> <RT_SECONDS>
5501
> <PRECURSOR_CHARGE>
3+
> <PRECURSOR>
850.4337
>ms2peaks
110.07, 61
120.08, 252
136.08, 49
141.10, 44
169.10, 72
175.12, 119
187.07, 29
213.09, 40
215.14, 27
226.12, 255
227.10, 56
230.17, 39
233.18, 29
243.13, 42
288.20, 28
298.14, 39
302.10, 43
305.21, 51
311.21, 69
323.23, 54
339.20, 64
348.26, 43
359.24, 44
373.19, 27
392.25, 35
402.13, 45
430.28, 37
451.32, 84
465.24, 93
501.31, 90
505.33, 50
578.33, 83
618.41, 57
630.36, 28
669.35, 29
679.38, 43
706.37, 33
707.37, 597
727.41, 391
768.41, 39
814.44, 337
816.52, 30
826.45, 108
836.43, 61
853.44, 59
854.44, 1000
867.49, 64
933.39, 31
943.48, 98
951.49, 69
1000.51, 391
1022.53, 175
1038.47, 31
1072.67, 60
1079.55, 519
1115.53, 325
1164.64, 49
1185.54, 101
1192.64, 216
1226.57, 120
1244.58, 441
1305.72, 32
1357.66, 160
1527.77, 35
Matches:
1. [TMTpro]-C[Carbamidomethyl]LEFPAGLIEDGESPEAAALR | 99%
Formula: C105[13C]7H178N26[15N]2O37S
Error: -0.4 ppm
Share of listed intensity explained: 86%
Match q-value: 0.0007
Measured neutral mass: 2548.279 Da
Specificity: one end was not made by the enzyme
Identified fragments: 175.12 y1 +R | 288.20 y2 +L | 359.24 y3 +A | 430.28 y4 +A | 501.31 y5 +A | 630.36 y6 +E | 727.41 y7 +P | 814.44 y8 +S | 943.48 y9 +E | 1000.51 y10 +G | 1115.53 y11 +D | 1244.58 y12 +E | 1357.66 y13 +I | 1527.77 y15 +GL | 465.24 b1 +[TMTpro]-C[Carbamidomethyl] | 578.33 b2 +L | 707.37 b3 +E | 854.44 b4 +F | 951.49 b5 +P | 1022.53 b6 +A | 1079.55 b7 +G | 1192.64 b8 +L | 1305.72 b9 +I | 1226.57 y12-H2O | 836.43 b4-H2O | 679.38 a3 | 826.45 a4 | 1164.64 a8 | 141.10 internal-PA-CO | 169.10 internal-PA | 187.07 internal-GE | 215.14 internal-LE-CO | 226.12 internal-PAG | 227.10 internal-PE | 243.13 internal-LE | 298.14 internal-PEA | 302.10 internal-EDG | 339.20 internal-PAGL | 373.19 internal-FPAG | 120.08 Imm-F | 305.21 intact tag

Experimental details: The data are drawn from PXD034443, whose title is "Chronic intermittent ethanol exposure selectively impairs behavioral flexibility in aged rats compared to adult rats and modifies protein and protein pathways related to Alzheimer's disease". Biological source: Rattus norvegicus. Sample conditions: material: hippocampus; time: aged (70 weeks old at start); tmt mix: ethanol gavage and water gavage rats; fraction: 18. Peptides were generated by digestion with trypsin. Analysis was carried out on Q Exactive HF.